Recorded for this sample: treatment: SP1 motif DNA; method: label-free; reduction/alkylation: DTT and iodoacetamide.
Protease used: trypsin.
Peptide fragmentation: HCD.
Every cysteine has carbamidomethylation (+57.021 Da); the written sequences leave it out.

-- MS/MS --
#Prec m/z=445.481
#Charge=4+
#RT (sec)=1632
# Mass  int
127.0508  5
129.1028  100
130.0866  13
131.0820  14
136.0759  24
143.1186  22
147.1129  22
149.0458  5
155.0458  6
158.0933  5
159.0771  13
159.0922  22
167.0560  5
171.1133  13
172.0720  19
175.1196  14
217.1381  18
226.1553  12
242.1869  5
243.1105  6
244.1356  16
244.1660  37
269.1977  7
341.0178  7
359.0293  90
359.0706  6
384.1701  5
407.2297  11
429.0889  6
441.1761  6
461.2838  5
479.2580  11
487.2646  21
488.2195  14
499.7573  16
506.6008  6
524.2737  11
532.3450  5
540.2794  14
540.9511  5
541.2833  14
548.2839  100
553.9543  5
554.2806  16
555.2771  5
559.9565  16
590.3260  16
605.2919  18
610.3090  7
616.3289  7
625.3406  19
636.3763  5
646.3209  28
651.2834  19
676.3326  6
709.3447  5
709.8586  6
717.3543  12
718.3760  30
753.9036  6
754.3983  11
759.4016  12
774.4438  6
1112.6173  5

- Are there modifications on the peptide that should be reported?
  No modification to report.

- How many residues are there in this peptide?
  The peptide is 15 residues long.

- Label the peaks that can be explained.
  * 147.1129 = y1 +K
* 244.1660 = y2 +P
* 407.2297 = y3 +Y
* 636.3763 = y5 +TK
* 1112.6173 = y9
* 625.3406 = y10(2+) +H
* 718.3760 = y11(2+) +W
* 479.2580 = y11(3+)
* 753.9036 = y12(2+) +A
* 540.9511 = y13(3+) +N
* 559.9565 = y14(3+) +G
* 159.0771 = b2 +TG
* 129.1028 = y1-H2O
* 130.0866 = y1-NH3
* 226.1553 = y2-H2O
* 616.3289 = y10-H2O(2+)
* 709.8586 = y11-NH3(2+)
* 131.0820 = a2
* 243.1105 = internal-GNA
* 136.0759 = imm Y
* 159.0922 = imm W

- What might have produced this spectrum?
    TGNAWHSKNFTKYPK (0.99)

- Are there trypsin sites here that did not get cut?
  The peptide has 2, after K8 and K12.

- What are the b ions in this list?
  b2.

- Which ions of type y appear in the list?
  y1, y2, y3, y5, y9, y10, y11, y12, y13 and y14.

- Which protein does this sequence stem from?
  Poly [ADP-ribose] polymerase 1 (PARP1, P09874), residues 622 to 636.